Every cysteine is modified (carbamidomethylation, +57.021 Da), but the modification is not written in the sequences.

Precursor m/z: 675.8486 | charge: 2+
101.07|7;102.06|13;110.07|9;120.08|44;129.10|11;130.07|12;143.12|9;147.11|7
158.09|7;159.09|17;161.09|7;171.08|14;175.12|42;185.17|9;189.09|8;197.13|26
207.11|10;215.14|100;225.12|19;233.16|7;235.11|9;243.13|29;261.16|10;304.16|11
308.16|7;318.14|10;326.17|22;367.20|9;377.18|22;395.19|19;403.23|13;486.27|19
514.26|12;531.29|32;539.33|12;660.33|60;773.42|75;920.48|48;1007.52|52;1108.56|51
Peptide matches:
* ELTSFLEQVER (confidence 99%)
Molecular formula: C59H95N15O21 | Calculated mass: 1349.6827 Da | Matched intensity: 78% | Backbone bonds with an ion: 9 of 10 | Protein match: AAA domain-containing protein (A1507_09650, A0A177NL55) | Position in protein: 126-136 | Neutral mass: 1349.683 Da
Matched peaks:
215.14	a2
773.42	y6
660.33	y5
1007.52	y8
1108.56	y9
920.48	y7
120.08	F immonium
175.12	y1
531.29	y4
243.13	b2
326.17	b3-H2O
225.12	b2-H2O
171.08	TS-H2O internal
403.23	y3
102.06	a1
514.26	y4-NH3
304.16	y2
207.11	SF-CO internal
261.16	FL internal
235.11	SF internal
189.09	TS internal
158.09	y1-NH3
233.16	FL-CO internal
161.09	TS-CO internal
101.07	Q immonium

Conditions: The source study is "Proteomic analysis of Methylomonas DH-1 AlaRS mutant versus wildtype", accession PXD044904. Sample origin: Methylomonas sp. Experimental condition: strain: DH-1; material: cells; medium: nitrate mineral salts medium with 20% methane. The proteins had been digested by trypsin. Data were collected with HCD fragmentation on Q Exactive Plus.